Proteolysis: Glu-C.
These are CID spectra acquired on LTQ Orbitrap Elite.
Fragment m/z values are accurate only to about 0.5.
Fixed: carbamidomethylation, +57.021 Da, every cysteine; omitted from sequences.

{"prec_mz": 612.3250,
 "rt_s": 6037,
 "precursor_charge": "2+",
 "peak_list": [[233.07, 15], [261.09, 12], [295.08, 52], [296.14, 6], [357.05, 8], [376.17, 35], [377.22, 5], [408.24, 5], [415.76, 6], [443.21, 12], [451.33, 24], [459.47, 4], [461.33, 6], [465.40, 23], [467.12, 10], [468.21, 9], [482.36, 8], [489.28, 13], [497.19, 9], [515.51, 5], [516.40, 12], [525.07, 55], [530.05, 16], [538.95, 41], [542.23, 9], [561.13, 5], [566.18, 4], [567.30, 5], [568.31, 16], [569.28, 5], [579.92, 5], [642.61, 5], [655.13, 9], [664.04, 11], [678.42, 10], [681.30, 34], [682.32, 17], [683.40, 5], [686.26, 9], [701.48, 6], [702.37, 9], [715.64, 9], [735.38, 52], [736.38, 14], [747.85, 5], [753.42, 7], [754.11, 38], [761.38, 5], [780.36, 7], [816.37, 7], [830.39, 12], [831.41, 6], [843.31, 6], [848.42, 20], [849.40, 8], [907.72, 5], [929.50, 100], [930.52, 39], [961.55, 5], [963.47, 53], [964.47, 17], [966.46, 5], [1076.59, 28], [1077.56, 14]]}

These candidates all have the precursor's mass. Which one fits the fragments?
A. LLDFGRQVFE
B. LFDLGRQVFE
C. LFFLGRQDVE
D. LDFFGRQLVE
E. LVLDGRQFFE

B fits best. Series b and y, matched ions: 11 for A, 16 for B, 8 for C, 8 for D and 5 for E.

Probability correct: 99%
Peak identities: 295.08 (y2), 678.42 (y5), 735.38 (y6), 848.42 (y7), 963.47 (y8), 482.36 (y8^2+), 261.09 (b2), 376.17 (b3), 489.28 (b4), 702.37 (b6), 830.39 (b7), 929.50 (b8), 465.40 (b8^2+), 1076.59 (b9), 538.95 (b9^2+), 233.07 (a2), 461.33 (a4), 377.22 (b3 isotope), 736.38 (y6 isotope), 849.40 (y7 isotope), 930.52 (b8 isotope), 964.47 (y8 isotope), 1077.56 (b9 isotope)